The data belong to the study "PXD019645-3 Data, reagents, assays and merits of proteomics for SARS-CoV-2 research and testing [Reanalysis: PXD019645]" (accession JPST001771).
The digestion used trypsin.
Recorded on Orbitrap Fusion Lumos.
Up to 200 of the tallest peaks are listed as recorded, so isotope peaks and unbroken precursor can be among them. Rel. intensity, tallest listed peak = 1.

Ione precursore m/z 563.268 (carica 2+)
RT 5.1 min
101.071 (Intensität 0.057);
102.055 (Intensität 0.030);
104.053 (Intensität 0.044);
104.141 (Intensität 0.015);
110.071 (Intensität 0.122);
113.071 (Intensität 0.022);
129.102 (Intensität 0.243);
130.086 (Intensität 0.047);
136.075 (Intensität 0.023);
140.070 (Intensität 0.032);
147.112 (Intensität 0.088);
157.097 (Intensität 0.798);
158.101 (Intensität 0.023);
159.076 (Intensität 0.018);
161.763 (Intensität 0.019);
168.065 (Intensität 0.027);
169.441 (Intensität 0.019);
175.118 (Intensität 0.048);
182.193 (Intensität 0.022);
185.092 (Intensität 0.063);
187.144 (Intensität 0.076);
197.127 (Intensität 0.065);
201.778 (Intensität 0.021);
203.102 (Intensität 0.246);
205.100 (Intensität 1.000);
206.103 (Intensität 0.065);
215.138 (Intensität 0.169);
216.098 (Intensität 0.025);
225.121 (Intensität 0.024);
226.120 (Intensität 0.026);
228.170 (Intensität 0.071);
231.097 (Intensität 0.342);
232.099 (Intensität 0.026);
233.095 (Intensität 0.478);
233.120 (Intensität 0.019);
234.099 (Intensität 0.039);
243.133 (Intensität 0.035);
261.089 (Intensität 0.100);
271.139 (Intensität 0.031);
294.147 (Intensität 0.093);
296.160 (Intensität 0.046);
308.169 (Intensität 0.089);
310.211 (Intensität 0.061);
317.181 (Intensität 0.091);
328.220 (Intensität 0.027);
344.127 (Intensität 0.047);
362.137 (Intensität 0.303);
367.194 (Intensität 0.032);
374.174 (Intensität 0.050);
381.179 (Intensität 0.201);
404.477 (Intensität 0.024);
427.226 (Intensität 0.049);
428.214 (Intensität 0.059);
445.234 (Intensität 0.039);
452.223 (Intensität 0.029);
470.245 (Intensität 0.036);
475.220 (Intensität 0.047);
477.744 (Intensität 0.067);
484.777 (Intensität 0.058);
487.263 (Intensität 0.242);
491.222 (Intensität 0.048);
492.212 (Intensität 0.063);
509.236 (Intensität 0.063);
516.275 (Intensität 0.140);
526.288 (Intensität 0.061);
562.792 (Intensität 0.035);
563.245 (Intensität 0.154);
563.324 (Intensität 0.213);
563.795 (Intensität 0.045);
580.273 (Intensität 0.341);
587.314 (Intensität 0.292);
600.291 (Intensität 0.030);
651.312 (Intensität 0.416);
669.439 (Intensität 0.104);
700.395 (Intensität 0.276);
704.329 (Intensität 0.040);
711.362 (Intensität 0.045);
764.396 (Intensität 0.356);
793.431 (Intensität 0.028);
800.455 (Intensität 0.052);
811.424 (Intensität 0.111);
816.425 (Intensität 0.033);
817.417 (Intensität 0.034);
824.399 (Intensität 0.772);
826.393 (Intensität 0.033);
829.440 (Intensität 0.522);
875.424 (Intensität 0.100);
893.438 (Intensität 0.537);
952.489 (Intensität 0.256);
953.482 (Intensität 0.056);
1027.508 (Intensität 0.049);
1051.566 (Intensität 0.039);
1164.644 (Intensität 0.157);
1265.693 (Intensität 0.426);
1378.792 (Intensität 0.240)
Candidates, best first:
- TMELAAQSM[+15.9949]K | secure
Molecular formula: C45H80N12O17S2 | Monoisotopic mass: 1124.5206 Da | Share of listed intensity explained: 49% | Bond coverage: 8 of 9 | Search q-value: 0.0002 | Measured neutral mass: 1124.521 Da | Stretches of unproven order: T1-M2
Identified fragments: 101.07 Q immonium, 102.06 E immonium, 104.05 M immonium, 129.10 y1-H2O, 130.09 y1-NH3, 147.11 y1, 205.10 a2, 206.10 a2 13C, 233.10 b2, 234.10 b2 13C, 271.14 int. AAQ, 294.15 y2, 317.18 y3-CH4SO, 344.13 b3-H2O, 362.14 b3, 374.17 int. MEL, 381.18 y3, 475.22 b4, 491.22 y4-H2O, 492.21 y4-NH3, 509.24 y4, 516.28 y5-CH4SO, 580.27 y5, 587.31 y6-CH4SO, 651.31 y6, 700.40 y7-CH4SO, 764.40 y7, 829.44 y8-CH4SO, 875.42 y8-H2O, 893.44 y8